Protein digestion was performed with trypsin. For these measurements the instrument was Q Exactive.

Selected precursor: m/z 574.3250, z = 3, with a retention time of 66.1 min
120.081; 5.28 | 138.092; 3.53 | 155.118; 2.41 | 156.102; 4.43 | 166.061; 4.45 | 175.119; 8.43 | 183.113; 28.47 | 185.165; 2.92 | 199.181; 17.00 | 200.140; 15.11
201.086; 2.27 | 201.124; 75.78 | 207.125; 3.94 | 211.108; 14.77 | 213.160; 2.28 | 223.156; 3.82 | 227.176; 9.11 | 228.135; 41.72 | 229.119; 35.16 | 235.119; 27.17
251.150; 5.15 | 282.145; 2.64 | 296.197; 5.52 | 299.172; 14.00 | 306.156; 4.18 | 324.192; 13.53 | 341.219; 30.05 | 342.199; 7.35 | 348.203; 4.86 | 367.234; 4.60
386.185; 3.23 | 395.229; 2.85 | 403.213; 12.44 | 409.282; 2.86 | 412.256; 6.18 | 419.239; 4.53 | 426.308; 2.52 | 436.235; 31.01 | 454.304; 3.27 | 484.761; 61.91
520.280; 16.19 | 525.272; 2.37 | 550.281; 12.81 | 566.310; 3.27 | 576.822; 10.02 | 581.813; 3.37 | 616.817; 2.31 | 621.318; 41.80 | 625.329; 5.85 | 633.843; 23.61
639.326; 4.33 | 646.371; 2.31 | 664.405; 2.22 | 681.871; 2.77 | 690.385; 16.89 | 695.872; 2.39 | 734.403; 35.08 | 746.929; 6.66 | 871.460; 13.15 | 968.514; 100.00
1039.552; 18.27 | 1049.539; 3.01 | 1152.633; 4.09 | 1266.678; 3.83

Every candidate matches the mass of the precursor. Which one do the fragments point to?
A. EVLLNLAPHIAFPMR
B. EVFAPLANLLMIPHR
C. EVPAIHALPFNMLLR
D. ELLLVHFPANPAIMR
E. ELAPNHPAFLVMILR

A fits best. In terms of matched b and y ions, the counts are 19 for A, 3 for B, 5 for C, 3 for D and 2 for E.

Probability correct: 99%
Annotation:
ion	m/z
y1	175.119
y3	403.213
y4	550.281
y5	621.318
y6	734.403
y7	871.460
y7^2	436.235
y8	968.514
y8^2	484.761
y9	1039.552
y9^2	520.280
y10	1152.633
y10^2	576.822
y11	1266.678
y11^2	633.843
y12^2	690.385
y13^2	746.929
b2	229.119
b3	342.199
y3-NH3	386.185
y11-NH3^2	625.329
y12-NH3^2	681.871
b2-H2O	211.108
b3-H2O	324.192
b6-H2O	664.405
a2	201.124
int VL-CO	185.165
int LL-CO	199.181
int LN-CO	200.140
int PH-CO	207.125
int VL	213.160
int HI-CO	223.156
int LL	227.176
int LN	228.135
int PH	235.119
int HI	251.150
int NLA	299.172
int APH	306.156
int LLN	341.219
int PHI	348.203
int LNLA	412.256
int LAPH	419.239
int LLNL	454.304
int PHIAF	566.310
immonium F	120.081